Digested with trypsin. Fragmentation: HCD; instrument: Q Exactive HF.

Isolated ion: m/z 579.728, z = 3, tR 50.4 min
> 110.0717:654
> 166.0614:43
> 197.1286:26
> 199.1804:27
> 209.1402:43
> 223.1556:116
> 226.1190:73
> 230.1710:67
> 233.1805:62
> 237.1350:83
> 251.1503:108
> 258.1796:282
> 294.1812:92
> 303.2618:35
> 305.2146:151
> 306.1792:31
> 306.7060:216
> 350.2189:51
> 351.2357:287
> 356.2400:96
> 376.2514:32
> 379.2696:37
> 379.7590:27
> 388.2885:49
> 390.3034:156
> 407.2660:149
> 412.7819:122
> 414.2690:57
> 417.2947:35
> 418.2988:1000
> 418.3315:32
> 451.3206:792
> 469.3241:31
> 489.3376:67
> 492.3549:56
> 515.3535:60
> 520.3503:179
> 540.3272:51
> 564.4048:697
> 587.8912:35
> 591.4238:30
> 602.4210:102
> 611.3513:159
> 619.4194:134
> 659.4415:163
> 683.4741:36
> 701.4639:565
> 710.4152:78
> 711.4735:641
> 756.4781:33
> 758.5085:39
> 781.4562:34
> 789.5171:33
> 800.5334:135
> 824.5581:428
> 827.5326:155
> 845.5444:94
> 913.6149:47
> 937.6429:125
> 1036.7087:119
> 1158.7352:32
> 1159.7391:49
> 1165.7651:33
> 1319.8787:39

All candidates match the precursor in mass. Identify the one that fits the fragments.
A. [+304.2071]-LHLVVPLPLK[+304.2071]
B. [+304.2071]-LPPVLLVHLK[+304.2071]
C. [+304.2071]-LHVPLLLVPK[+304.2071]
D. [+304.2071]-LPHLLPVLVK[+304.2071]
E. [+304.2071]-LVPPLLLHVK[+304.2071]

B. Ion matches (b and y): 4 for A, 13 for B, 3 for C, 4 for D and 8 for E.

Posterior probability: 0.99
Marked peaks: b1+ (418.2988), y1+ (451.3206), y2+ (564.4048), imm(H) (110.0717), b4+ (711.4735), y3+ (701.4639), b5+ (824.5581), y3++ (351.2357), internal-PPVLL (520.3503), a1+ (390.3034), tag ion (305.2146), internal-PPVL (407.2660), y4+ (800.5334), internal-PPVLLV (619.4194), b6+ (937.6429), b7+ (1036.7087), internal-HL-CO (223.1556), internal-HL (251.1503), internal-PPV (294.1812), internal-VH (237.1350), b2+ (515.3535), internal-LVH (350.2189), y5+ (913.6149), internal-VH-CO (209.1402), y9+ (1319.8787), a4+ (683.4741), internal-PV (197.1286)